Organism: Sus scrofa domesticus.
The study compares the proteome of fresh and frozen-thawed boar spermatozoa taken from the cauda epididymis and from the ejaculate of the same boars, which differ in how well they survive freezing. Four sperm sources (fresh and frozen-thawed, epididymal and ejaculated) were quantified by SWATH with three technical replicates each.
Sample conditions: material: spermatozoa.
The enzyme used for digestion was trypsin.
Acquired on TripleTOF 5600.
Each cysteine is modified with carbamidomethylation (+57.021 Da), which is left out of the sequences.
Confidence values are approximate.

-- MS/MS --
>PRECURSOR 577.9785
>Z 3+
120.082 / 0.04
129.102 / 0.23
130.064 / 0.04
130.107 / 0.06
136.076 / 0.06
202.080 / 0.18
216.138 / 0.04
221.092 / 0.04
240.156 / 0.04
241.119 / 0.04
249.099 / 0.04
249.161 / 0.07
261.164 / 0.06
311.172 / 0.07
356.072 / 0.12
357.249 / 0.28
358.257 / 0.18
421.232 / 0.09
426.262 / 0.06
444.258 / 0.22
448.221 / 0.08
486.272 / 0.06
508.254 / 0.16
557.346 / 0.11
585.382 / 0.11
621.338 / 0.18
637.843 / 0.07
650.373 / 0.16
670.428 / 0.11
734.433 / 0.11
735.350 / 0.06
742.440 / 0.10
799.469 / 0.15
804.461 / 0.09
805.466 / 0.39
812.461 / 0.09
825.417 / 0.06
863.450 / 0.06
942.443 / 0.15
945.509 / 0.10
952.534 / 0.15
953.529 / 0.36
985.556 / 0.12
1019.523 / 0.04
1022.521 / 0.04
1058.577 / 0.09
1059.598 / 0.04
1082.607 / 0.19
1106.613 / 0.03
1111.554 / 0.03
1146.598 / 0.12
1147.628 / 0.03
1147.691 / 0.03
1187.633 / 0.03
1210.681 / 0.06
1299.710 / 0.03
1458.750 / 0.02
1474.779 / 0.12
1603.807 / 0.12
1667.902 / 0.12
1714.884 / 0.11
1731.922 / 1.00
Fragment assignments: 444.258 (y4-64) | 621.338 (y5) | 508.254 (y4) | 799.469 (y7-64) | 1146.598 (y9) | 1474.779 (y12) | 1603.807 (y13) | 670.428 (y6-64) | 734.433 (y6) | 637.843 (y10^2) | 311.172 (y5^2) | 863.450 (y7) | 241.119 (b2-17)
Sequences that fit:
- KEAEKPWELLSVM[Oxidation]R: good, 90%
Mods: oxidation on M13 | Monoisotopic mass: 1730.9025 Da | Mass error: +6.4 ppm | Matched intensity: 21% | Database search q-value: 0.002 | Residues whose order the peaks leave open: A3-E4, P6-W7, S11-R14